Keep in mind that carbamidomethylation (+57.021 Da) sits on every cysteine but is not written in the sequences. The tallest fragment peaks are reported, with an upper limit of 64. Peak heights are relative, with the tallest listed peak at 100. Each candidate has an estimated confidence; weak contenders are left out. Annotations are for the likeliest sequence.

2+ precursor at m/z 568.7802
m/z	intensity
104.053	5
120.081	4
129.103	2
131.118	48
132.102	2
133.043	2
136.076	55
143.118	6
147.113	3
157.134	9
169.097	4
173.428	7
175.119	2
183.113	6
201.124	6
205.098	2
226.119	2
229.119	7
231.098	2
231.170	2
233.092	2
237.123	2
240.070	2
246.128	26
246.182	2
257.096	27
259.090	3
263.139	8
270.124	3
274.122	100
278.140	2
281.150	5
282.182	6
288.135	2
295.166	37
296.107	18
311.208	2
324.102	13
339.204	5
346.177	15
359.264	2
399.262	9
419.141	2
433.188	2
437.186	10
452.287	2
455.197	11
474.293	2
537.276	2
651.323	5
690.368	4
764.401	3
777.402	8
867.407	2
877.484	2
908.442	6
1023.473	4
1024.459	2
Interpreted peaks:
- 147.113: y1
- 246.182: y2
- 359.264: y3
- 474.293: y4
- 295.166: y5²⁺
- 690.368: y6
- 777.402: y7
- 908.442: y8
- 1023.473: y9
- 229.119: b2
- 129.103: y1-H2O
- 201.124: a2
- 104.053: immonium M
Ranked matches: {"LDMSTDDLVK": 0.99}
Modifications: none
Monoisotopic mass: 1135.5431 Da
Matched intensity: 17%
Bonds covered: 9 of 9
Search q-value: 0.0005
Cleavage: one end was not made by the enzyme
Order taken from the database: none

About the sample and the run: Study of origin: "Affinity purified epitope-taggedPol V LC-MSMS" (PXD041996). Material from Arabidopsis thaliana was analysed. The sample: strain: T87 cell line; material: cultured cells; genotype: stably expressing 3xFLAG-10xHis-NRPE1 and GFP; extract: anti-FLAG affinity purified Pol V complex; medium: JPL3 medium. Peptides were generated by digestion with trypsin. These are HCD spectra acquired on Q Exactive.